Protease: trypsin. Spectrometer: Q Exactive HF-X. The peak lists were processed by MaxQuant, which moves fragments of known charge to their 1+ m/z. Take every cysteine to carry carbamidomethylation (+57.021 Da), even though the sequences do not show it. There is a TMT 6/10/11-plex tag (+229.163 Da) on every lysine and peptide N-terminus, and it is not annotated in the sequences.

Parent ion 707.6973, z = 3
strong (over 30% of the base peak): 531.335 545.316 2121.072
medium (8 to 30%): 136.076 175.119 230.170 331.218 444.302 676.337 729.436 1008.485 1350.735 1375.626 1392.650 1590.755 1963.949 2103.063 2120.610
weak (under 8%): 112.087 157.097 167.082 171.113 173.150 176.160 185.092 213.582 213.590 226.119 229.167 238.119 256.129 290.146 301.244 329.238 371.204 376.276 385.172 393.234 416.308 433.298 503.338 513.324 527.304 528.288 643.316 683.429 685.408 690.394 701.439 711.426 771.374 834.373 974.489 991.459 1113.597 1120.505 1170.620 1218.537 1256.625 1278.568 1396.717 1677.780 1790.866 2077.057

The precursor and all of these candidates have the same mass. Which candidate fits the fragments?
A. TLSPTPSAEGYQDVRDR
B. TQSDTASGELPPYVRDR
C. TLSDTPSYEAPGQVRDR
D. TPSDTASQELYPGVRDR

(A)

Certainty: very strong
Labelled peaks:
m/z 175.12: y1
m/z 290.15: y2
m/z 545.32: y4
m/z 1008.49: y8
m/z 1392.65: y12
m/z 1590.76: y14
m/z 1677.78: y15
m/z 1790.87: y16
m/z 331.22: b1
m/z 444.30: b2
m/z 531.34: b3
m/z 729.44: b5
m/z 1113.60: b9
m/z 1170.62: b10
m/z 527.30: y4-H2O
m/z 528.29: y4-NH3
m/z 643.32: y5-NH3
m/z 771.37: y6-NH3
m/z 991.46: y8-NH3
m/z 1120.51: y9-NH3
m/z 1278.57: y11-NH3
m/z 1375.63: y12-NH3
m/z 513.32: b3-H2O
m/z 711.43: b5-H2O
m/z 416.31: a2
m/z 503.34: a3
m/z 701.44: a5
m/z 2121.07: p
m/z 157.10: internal SP-CO
m/z 167.08: internal SP-H2O
m/z 185.09: internal SP
m/z 238.12: internal PSA-H2O
m/z 256.13: internal PSA
m/z 371.20: internal DVR
m/z 385.17: internal PSAE
m/z 112.09: immonium R-NH3
m/z 136.08: immonium Y
m/z 230.17: cleaved tag